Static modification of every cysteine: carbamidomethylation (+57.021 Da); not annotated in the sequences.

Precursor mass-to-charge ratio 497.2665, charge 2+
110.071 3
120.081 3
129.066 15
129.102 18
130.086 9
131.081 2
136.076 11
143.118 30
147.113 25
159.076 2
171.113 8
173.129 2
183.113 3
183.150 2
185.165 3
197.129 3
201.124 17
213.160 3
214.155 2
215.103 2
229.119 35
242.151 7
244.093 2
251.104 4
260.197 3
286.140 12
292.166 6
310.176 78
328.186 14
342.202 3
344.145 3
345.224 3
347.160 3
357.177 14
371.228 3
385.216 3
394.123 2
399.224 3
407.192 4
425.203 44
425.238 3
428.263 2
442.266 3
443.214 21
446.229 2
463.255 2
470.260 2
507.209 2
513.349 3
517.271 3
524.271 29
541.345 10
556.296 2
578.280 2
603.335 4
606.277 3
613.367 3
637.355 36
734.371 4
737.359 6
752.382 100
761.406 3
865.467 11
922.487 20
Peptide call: AGIDLVDYK
Confidence: 99%
Modified residues: none
Share of listed intensity explained: 86%
Bonds covered: 8 of 8
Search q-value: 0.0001
From protein: Phosphoribosylaminoimidazole-succinocarboxamide synthase (purC, A0A857DIU4)
Stretches of unproven order: none
Explained peaks: 129.066: b2 | 129.102: y1-18 | 130.086: y1-17 | 136.076: immonium Y | 143.118: internal GI-28 | 147.113: y1 | 171.113: internal GI | 185.165: internal LV-28 | 201.124: internal ID-28 | 213.160: internal LV | 214.155: a3 | 215.103: internal VD | 229.119: internal ID | 242.151: b3 | 286.140: internal GID | 292.166: y2-18 | 310.176: y2 | 328.186: internal DLV | 342.202: internal IDL | 357.177: b4 | 399.224: internal GIDL | 407.192: y3-18 | 425.203: y3 | 442.266: a5 | 443.214: internal DLVD | 470.260: b5 | 524.271: y4 | 637.355: y5 | 734.371: y6-18 | 752.382: y6 | 865.467: y7 | 922.487: y8

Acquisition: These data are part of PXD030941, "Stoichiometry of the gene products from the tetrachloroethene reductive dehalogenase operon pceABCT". The sample was prepared from Dehalobacter restrictus. Proteolysis was carried out with trypsin. The instrument was Orbitrap Exploris 480, and the fragmentation method was HCD.